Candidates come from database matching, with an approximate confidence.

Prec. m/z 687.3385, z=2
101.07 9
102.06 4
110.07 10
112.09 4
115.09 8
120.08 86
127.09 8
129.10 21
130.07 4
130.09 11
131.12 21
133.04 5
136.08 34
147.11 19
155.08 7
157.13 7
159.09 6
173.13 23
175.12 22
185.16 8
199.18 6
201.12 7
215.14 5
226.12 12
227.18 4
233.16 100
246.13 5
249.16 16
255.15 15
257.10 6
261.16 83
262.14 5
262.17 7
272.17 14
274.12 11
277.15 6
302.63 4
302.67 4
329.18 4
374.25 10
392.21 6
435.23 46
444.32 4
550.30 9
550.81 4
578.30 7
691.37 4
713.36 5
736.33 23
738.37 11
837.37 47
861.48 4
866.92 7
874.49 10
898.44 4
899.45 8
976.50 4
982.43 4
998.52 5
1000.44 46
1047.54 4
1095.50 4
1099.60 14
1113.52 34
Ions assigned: 233.16 -> a2, 120.08 -> imm. F, 261.16 -> b2, 837.37 -> y7, 435.23 -> y3, 1000.44 -> y8, 136.08 -> imm. Y, 1113.52 -> y9, 736.33 -> y6, 175.12 -> y1, 249.16 -> internal LY-28, 255.15 -> y2-17, 272.17 -> y2, 374.25 -> b3, 277.15 -> internal LY, 199.18 -> internal LL-28, 227.18 -> internal LL, 102.06 -> imm. E, 982.43 -> y8-18, 112.09 -> imm. R-17, 1095.50 -> y9-18
Putative peptide: FLLYTGEDYPR [secure]
PTMs: none
Calculated monoisotopic mass: 1372.6663 Da
Precursor mass error: -2.8 ppm
Backbone bonds with an ion: 7 of 10
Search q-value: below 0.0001
Protein match: Myoferlin (EmuJ_000825200, A0A068YBK7)
Location: 352-362
Neutral mass: 1372.662 Da
Stretches of unproven order: F1-L2, G6-D8

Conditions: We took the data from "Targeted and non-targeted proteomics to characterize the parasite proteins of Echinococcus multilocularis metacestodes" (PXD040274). Source species: Echinococcus multilocularis. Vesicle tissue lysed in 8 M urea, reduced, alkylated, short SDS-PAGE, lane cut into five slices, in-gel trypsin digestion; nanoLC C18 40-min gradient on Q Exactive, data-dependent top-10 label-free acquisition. Sample conditions: material: metacestode vesicle tissue; method: nanoLC C18, Q Exactive, data-dependent label-free. Digestion enzyme: trypsin. MS2 fragmentation method: HCD.